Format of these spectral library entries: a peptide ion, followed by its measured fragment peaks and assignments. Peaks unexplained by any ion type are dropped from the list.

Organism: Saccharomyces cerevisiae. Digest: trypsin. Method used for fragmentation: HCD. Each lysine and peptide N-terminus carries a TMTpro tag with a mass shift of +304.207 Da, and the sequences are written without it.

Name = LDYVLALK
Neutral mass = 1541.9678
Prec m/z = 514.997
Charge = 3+
# m/e|int (%)|ion
136.0759|12|Y immonium
157.1337|9|int(LA-CO)
185.1286|5|int(LA)
282.7060|3|y2 2+
305.2148|4|intact tag
390.3044|1|a1
418.2992|5|b1
451.3209|67|y1
533.3265|46|b2
564.4050|44|y2
635.4422|32|y3
668.3950|10|a3
696.3893|100|b3
748.5261|12|y4
767.4631|11|a4
795.4576|100|b4
880.5461|1|a5
908.5417|13|b5
979.5784|7|b6
//
Confidence: confident, 99%

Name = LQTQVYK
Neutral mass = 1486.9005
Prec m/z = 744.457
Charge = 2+
# m/e|int (%)|ion
305.2141|49|intact tag
390.3035|47|a1
418.2986|100|b1
451.3202|81|y1
546.3573|53|b2
614.3838|89|y2
647.4053|28|b3
713.4522|37|y3
747.4675|17|a4
775.4638|55|b4
874.5314|49|b5
942.5596|17|y5
1037.5955|18|b6
1070.6163|17|y6
//
Confidence: confident, 99%

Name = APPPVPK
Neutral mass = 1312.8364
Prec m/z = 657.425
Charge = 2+
# m/e|int (%)|ion
167.1174|3|int(PP-CO)
169.1330|5|int(PV-CO)
195.1122|5|int(PP)
197.1278|3|int(PV)
294.1806|6|int(PPV)
305.2138|14|intact tag
348.2563|22|a1
376.2513|75|b1
391.2333|19|int(PPPV)
421.2766|49|y5 2+
451.3198|7|y1
469.8030|23|y6 2+
473.3042|7|b2
548.3725|100|y2
647.4413|4|y3
744.4939|27|y4
766.4775|5|b5
841.5462|43|y5
938.5990|66|y6
//
Confidence: confident, 99%